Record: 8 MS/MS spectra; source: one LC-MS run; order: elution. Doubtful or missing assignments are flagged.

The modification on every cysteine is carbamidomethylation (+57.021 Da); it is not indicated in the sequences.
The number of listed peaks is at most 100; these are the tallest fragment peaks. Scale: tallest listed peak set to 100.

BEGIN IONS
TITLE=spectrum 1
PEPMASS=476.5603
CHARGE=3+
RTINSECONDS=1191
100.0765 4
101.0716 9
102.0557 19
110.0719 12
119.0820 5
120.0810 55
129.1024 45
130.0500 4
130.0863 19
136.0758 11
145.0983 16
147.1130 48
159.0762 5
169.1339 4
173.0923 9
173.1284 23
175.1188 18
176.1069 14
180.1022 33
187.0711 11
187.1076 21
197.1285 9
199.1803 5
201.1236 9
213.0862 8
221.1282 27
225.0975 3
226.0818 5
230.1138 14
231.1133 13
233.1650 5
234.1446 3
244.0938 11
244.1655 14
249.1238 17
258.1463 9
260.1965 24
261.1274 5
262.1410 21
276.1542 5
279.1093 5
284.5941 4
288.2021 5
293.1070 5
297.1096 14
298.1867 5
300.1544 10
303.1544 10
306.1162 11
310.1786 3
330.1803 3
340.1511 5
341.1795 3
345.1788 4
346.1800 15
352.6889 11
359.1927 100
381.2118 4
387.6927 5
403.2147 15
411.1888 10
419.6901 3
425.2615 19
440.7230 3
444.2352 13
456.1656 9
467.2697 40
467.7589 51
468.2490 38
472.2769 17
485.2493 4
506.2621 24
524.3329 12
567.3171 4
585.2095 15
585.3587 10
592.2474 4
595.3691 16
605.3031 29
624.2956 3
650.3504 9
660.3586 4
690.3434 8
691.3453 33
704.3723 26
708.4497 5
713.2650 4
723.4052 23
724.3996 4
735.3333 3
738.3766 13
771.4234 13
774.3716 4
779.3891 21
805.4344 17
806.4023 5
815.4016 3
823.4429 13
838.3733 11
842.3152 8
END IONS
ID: GHM[+15.9949]NEAGELIPDK selected as M+1
Confidence: high
Monoisotopic mass: 1425.6558 Da
Observed mass: 1426.659 Da (M+1 peak)
Matched peaks:
- y3, 359.1927
- y1, 147.1130
- y1-H2O, 129.1024
- y3^2+, 180.1022
- y2, 262.1410
- immonium E, 102.0557
- y1-NH3, 130.0863
- y4, 472.2769
- b5, 585.2095
- y7, 771.4234
- immonium H, 110.0719
- internal-GEL, 300.1544
- y5, 585.3587
- b4, 456.1656
- b8, 842.3152
- b5^2+, 293.1070
- b7, 713.2650
- b5-NH3^2+, 284.5941
- b6-CH4SO, 592.2474
- y3-H2O, 341.1795

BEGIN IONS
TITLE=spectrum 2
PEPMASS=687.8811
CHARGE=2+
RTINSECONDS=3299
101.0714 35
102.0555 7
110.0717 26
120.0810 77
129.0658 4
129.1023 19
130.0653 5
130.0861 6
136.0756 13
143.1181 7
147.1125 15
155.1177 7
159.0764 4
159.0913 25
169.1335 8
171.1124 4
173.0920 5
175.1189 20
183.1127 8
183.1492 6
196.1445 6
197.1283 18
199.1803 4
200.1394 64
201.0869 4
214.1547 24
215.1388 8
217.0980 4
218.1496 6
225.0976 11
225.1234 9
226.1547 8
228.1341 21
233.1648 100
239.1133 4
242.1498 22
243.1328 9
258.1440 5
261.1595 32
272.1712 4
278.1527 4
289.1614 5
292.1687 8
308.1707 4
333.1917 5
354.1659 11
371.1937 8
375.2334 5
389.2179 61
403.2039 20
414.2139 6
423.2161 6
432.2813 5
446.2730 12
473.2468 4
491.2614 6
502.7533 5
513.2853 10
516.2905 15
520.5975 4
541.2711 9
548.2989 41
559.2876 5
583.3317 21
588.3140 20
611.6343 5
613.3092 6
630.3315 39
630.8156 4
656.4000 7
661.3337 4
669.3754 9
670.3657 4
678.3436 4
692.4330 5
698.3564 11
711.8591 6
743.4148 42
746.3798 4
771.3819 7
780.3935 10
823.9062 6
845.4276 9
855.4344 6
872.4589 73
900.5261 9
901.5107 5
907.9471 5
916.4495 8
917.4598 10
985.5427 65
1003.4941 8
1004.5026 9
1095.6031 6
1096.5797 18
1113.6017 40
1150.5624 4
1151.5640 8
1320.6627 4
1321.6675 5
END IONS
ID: FIQIELNINNR selected as M+1
Confidence: high
Monoisotopic mass: 1372.7463 Da
Observed mass: 1373.748 Da (M+1 peak)
Matched peaks:
- a2, 233.1648
- immonium F, 120.0810
- y7, 872.4589
- y8, 985.5427
- internal-LN-CO, 200.1394
- b3, 389.2179
- y6, 743.4148
- y9-H2O^2+, 548.2989
- y9, 1113.6017
- y5, 630.3315
- immonium Q, 101.0714
- b2, 261.1595
- internal-IQ-CO, 214.1547
- internal-IQ, 242.1498
- internal-LN, 228.1341
- y1, 175.1189
- y3, 403.2039
- y9-NH3, 1096.5797
- y4, 516.2905
- internal-IE-H2O, 225.1234
- internal-IE, 243.1328
- internal-QIE, 371.1937
- internal-IE-CO, 215.1388
- immonium E, 102.0555
- y7-NH3, 855.4344
- y5-NH3, 613.3092
- y2, 289.1614

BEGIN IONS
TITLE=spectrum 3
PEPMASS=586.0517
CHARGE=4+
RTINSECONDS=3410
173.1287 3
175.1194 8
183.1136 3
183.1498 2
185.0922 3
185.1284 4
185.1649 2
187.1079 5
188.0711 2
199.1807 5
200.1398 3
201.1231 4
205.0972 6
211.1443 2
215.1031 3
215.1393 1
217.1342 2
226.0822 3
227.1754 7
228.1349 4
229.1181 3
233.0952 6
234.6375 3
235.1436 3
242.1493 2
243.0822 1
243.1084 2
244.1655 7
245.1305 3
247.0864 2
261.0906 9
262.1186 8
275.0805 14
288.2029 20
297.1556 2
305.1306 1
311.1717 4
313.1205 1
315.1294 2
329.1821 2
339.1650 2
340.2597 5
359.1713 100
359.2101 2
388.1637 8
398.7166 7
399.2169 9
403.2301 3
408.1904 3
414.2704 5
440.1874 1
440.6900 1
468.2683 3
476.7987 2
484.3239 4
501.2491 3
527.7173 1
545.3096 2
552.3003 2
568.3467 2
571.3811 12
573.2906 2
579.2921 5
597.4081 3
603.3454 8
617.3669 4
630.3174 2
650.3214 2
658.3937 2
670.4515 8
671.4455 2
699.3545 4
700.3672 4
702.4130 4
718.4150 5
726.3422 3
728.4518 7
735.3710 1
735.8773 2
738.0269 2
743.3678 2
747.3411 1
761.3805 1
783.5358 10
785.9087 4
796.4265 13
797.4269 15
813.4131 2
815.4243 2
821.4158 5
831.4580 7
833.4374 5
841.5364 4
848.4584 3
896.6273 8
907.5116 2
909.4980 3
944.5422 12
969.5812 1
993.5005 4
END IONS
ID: INQN[+0.9840]DADKFNHVLEVTVDLR
Confidence: low
Alternatives: INQNDADKFN[+0.9840]HVLEVTVDLR (very low)
Positional isomers that this scan does not fully resolve.
Observed mass: 2340.178 Da
Matched peaks for the leading candidate:
- y2, 288.2029
- y8, 944.5422
- y1, 175.1194
- y5, 603.3454
- y7, 831.4580
- y6, 702.4130
- b2, 228.1349
- y17^2+, 993.5005
- a2, 200.1398
- y3, 403.2301
- y19^3+, 743.3678
- b3-NH3, 339.1650

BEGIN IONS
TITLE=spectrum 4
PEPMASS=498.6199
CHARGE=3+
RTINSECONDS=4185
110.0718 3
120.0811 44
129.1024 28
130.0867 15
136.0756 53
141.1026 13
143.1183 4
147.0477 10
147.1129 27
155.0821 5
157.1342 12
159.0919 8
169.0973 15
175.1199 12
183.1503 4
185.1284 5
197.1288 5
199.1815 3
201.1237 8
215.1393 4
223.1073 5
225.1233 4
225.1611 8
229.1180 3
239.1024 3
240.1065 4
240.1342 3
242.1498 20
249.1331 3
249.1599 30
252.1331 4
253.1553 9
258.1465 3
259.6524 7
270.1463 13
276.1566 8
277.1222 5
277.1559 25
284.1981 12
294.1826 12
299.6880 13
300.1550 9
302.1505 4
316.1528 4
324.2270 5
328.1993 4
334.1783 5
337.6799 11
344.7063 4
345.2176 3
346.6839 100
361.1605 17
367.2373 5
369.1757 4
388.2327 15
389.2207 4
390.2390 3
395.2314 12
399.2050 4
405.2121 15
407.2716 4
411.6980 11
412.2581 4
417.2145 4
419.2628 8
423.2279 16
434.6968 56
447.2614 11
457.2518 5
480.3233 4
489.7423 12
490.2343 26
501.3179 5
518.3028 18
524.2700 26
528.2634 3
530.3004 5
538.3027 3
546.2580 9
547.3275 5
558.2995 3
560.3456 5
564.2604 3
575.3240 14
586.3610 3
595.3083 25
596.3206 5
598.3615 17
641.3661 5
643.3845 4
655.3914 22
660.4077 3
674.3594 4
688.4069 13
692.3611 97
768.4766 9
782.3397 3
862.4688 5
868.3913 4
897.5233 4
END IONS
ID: LYIQLGLPATFEK selected as M+1
Confidence: high
Monoisotopic mass: 1491.8337 Da
Observed mass: 1492.838 Da (M+1 peak)
Matched peaks:
- y6^2+, 346.6839
- y6, 692.3611
- immonium Y, 136.0756
- immonium F, 120.0811
- a2, 249.1599
- y1-H2O, 129.1024
- y1, 147.1129
- y4, 524.2700
- y5, 595.3083
- b2, 277.1559
- internal-IQ, 242.1498
- b4, 518.3028
- y3, 423.2279
- internal-PA, 169.0973
- y1-NH3, 130.0867
- y3-H2O, 405.2121
- internal-PAT, 270.1463
- internal-PA-CO, 141.1026
- b6, 688.4069
- internal-LGL, 284.1981
- y6-H2O^2+, 337.6799
- internal-PATFE, 546.2580
- y2, 276.1566
- y8, 862.4688
- internal-IQLG, 412.2581
- y6-H2O, 674.3594
- internal-PAT-H2O, 252.1331
- internal-PATF, 417.2145
- b3, 390.2390
- y2-H2O, 258.1465
- a6, 660.4077

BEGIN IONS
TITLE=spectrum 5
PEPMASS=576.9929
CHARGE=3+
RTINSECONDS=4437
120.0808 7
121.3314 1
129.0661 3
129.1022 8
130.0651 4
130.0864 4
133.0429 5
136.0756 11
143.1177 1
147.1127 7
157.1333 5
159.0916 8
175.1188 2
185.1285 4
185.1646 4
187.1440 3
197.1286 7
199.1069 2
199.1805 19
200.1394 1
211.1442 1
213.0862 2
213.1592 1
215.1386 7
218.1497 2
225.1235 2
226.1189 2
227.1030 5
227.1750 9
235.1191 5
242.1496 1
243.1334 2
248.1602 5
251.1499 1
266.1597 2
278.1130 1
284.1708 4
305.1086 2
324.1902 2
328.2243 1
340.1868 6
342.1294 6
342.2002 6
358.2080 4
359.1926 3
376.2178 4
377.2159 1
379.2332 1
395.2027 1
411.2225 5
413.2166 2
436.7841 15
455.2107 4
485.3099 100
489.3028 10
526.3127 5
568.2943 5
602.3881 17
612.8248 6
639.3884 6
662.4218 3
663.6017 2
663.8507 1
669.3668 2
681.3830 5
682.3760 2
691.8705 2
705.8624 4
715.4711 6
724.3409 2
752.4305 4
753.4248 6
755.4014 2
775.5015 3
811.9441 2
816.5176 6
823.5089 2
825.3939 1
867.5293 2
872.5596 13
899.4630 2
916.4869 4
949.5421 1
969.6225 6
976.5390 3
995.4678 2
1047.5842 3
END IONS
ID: ILDPELACTILLQTK selected as M+1
Confidence: high
Monoisotopic mass: 1726.9539 Da
Observed mass: 1727.957 Da (M+1 peak)
Matched peaks:
- a2, 199.1805
- y5, 602.3881
- y4, 489.3028
- b2, 227.1750
- y1-H2O, 129.1022
- y1, 147.1127
- internal-DPE, 342.1294
- y7, 816.5176
- y6, 715.4711
- internal-PEL, 340.1868
- b3, 342.2002
- b5, 568.2943
- y2, 248.1602
- immonium C(cam), 133.0429
- internal-PELA, 411.2225
- b6, 681.3830
- y1-NH3, 130.0864
- y3-H2O, 358.2080
- y3, 376.2178
- internal-LDPE, 455.2107
- y3-NH3, 359.1926
- y8, 976.5390
- y9, 1047.5842
- b3-H2O, 324.1902
- internal-TIL, 328.2243

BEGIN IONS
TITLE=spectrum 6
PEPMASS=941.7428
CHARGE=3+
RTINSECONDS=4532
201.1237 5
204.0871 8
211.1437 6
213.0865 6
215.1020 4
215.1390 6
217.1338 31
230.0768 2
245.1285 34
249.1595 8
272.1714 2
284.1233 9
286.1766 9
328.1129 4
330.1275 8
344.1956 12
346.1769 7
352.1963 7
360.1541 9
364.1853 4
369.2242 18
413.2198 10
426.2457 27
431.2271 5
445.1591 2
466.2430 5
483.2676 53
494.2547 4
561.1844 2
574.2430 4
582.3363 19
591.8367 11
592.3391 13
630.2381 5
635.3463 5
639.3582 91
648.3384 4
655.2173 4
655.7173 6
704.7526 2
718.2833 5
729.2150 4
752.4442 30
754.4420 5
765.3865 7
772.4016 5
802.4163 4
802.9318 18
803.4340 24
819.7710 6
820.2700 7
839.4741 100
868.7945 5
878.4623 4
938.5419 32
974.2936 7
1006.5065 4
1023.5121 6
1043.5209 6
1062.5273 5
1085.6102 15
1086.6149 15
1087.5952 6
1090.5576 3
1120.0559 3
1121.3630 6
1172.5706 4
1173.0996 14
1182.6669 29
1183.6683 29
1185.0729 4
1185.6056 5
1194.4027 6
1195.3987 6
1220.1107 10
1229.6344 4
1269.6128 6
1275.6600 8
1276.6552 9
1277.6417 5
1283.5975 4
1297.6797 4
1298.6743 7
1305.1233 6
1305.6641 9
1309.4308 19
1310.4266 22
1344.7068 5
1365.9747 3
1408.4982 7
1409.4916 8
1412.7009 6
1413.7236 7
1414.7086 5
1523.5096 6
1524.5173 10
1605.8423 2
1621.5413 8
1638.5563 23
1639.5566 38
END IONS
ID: GMFGGMHDDDMDVDDPFVSLGVGGPPR selected as M+3
Confidence: high
Monoisotopic mass: 2819.1989 Da
Observed mass: 2822.207 Da (M+3 peak)
Matched peaks:
- y9, 839.4741
- y7, 639.3582
- y5, 483.2676
- b15 iso1, 1639.5566
- internal-PF, 245.1285
- y10, 938.5419
- internal-PF-CO, 217.1338
- y8, 752.4442
- y12 iso1, 1183.6683
- y12, 1182.6669
- y4, 426.2457
- b15, 1638.5563
- b12 iso1, 1310.4266
- b12, 1309.4308
- y6, 582.3363
- y3, 369.2242
- y11 iso1, 1086.6149
- y11, 1085.6102
- y12^2+ iso1, 592.3391
- internal-PFV, 344.1956
- y12^2+, 591.8367
- b14 iso1, 1524.5173
- internal-DPF, 360.1541
- b13 iso1, 1409.4916
- internal-DVD, 330.1275
- b15^2+ iso1, 820.2700
- y3-NH3, 352.1963
- b13, 1408.4982
- y13 iso1, 1298.6743
- b14, 1523.5096
- b12^2+ iso1, 655.7173
- b11 iso1, 1195.3987
- b11, 1194.4027
- internal-DP, 213.0865
- b15^2+, 819.7710
- internal-SL, 201.1237
- internal-PFVS, 431.2271
- b7, 718.2833
- y5-NH3, 466.2430
- internal-DDP, 328.1129
- b12^2+, 655.2173
- y13, 1297.6797
- internal-DV, 215.1020
- y2, 272.1714
- b13^2+, 704.7526
- internal-DVDD, 445.1591

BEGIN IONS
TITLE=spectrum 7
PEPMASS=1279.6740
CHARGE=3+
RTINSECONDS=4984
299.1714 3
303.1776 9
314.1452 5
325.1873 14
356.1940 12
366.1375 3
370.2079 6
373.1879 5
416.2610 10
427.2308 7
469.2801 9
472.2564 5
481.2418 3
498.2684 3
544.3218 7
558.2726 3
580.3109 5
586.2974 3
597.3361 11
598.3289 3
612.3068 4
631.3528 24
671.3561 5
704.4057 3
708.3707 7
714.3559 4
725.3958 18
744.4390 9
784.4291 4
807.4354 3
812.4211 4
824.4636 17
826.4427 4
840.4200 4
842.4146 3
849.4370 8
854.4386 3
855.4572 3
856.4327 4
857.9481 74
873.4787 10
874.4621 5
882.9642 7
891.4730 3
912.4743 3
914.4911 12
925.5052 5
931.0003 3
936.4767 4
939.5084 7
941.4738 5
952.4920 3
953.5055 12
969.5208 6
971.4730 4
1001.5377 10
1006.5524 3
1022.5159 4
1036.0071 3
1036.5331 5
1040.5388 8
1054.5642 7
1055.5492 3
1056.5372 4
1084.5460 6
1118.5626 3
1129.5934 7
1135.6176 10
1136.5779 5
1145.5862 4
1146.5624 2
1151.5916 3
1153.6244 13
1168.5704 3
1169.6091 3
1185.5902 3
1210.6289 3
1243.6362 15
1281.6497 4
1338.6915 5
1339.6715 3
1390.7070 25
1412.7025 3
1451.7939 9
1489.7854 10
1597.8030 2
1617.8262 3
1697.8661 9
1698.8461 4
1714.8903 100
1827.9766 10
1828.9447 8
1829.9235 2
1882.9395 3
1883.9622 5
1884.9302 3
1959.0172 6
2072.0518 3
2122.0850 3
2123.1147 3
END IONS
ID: VQQLQQVESLGQLGQQLMIPQVFNQQEISQLQR selected as M+1
Confidence: high
Monoisotopic mass: 3835.0051 Da
Observed mass: 3836.000 Da (M+1 peak)
Matched peaks:
- y14, 1714.8903
- y14^2+, 857.9481
- y11, 1390.7070
- y5, 631.3528
- b6, 725.3958
- b7, 824.4636
- y10, 1243.6362
- internal-PQV, 325.1873
- b10, 1153.6244
- b3, 356.1940
- y15^2+, 914.4911
- b8, 953.5055
- b5, 597.3361
- y8, 1001.5377
- y3, 416.2610
- y12, 1489.7854
- y15, 1827.9766
- y7, 873.4787
- b10-H2O, 1135.6176
- b4, 469.2801
- y6, 744.4390
- y14-NH3, 1697.8661
- y2, 303.1776
- b13, 1451.7939
- b9, 1040.5388
- y14-NH3^2+, 849.4370
- internal-QLGQ, 427.2308
- b6-NH3, 708.3707
- y4, 544.3218
- y9, 1129.5934
- internal-QQL, 370.2079
- y16, 1959.0172
- b12, 1338.6915
- internal-PQVF, 472.2564
- internal-GQQ, 314.1452
- internal-QLM, 373.1879
- a8, 925.5052
- b5-NH3, 580.3109
- internal-PQVFNQ, 714.3559
- b8-NH3, 936.4767
- b9-H2O, 1022.5159
- b7-NH3, 807.4354
- internal-LGQ, 299.1714
- y13, 1617.8262
- internal-PQVFN, 586.2974
- internal-QQLQ, 498.2684

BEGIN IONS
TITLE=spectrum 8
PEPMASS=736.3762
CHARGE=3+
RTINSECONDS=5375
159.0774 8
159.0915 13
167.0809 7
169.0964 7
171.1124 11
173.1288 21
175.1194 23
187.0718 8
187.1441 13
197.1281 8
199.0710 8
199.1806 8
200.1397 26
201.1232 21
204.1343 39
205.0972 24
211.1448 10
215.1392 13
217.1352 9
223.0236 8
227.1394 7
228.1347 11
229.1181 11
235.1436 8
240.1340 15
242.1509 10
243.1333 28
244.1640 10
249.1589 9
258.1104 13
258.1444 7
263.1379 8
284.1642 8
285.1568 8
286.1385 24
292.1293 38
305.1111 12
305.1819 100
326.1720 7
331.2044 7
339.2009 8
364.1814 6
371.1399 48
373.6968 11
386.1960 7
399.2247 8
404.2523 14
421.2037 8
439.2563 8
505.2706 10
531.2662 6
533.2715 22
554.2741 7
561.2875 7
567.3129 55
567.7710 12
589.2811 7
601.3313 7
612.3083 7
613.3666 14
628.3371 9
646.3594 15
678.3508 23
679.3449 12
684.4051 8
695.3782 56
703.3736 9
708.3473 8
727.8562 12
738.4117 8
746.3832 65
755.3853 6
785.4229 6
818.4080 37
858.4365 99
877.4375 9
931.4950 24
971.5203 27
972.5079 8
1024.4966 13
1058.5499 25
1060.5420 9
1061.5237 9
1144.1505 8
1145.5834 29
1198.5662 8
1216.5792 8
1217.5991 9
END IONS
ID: FGASGLLGDLESSLYQYVTGK selected as M+2
Confidence: high
Monoisotopic mass: 2204.1001 Da
Observed mass: 2206.107 Da (M+2 peak)
Matched peaks:
- y3, 305.1819
- y7, 858.4365
- y6, 695.3782
- y5, 567.3129
- y2, 204.1343
- internal-YQ, 292.1293
- b9, 818.4080
- y10, 1145.5834
- internal-LE, 243.1333
- y8, 971.5203
- y9, 1058.5499
- b10, 931.4950
- b2, 205.0972
- internal-LGD, 286.1385
- y6-NH3, 678.3508
- b6, 533.2715
- internal-SL-CO, 173.1288
- internal-SL, 201.1232
- internal-SGL-H2O, 240.1340
- b7, 646.3594
- y4, 404.2523
- internal-LE-CO, 215.1392
- internal-DL, 229.1181
- internal-GL, 171.1124
- b8, 703.3736
- b7-H2O, 628.3371
- b11, 1060.5420
- b13-H2O, 1216.5792
- y7-NH3^2+, 421.2037
- y5^2+, 284.1642
- internal-YV, 263.1379
- internal-YV-CO, 235.1436
- internal-AS, 159.0774
- internal-LLGD, 399.2247
- internal-SGL, 258.1444

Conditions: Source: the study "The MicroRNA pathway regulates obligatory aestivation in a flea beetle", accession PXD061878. Origin (species): Psylliodes chrysocephalus. Recorded for this sample: material: whole body, adult females (pool of 4). Proteins were digested with trypsin. The spectra come from Q Exactive, and fragmentation was by HCD.